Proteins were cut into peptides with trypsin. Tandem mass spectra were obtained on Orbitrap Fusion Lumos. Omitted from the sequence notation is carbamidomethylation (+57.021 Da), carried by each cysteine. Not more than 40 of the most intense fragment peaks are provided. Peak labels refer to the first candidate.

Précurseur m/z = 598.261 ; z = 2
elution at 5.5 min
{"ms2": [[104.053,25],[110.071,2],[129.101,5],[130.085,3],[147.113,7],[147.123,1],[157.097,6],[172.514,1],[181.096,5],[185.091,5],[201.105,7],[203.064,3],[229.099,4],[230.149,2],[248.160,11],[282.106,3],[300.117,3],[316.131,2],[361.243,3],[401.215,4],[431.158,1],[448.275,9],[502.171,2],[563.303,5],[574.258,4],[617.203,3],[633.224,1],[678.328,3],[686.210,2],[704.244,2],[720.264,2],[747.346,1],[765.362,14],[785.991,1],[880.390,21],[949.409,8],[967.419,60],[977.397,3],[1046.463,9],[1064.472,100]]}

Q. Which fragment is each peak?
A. 104.053: M immonium; 129.101: y1-H2O+; 130.085: y1-NH3+; 147.113: y1+; 157.097: int. PS-CO; 185.091: int. PS; 201.105: a2+; 203.064: int. SD; 229.099: b2+; 230.149: y2-H2O+; 248.160: y2+; 282.106: int. PSD-H2O; 300.117: int. PSD; 316.131: b3+; 361.243: y3+; 431.158: b4+; 448.275: y4+; 563.303: y5+; 617.203: int. PSDSDD; 633.224: b6+; 678.328: y6+; 747.346: y7-H2O+; 765.362: y7+; 880.390: y8+; 949.409: y9-H2O+; 967.419: y9+; 1046.463: y10-H2O+; 1064.472: y10+

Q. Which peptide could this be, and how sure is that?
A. MPSDSDDSLTK
Assignment confidence: firm

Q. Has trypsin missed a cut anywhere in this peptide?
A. Missed sites: 0.

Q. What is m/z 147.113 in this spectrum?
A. Ion: y1+. m/z: 147.113. Corresponds to the last residue (K), charge 1+.

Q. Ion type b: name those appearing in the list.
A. b2, b3, b4 and b6.

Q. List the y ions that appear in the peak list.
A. y1, y2, y3, y4, y5, y6, y7, y8, y9 and y10.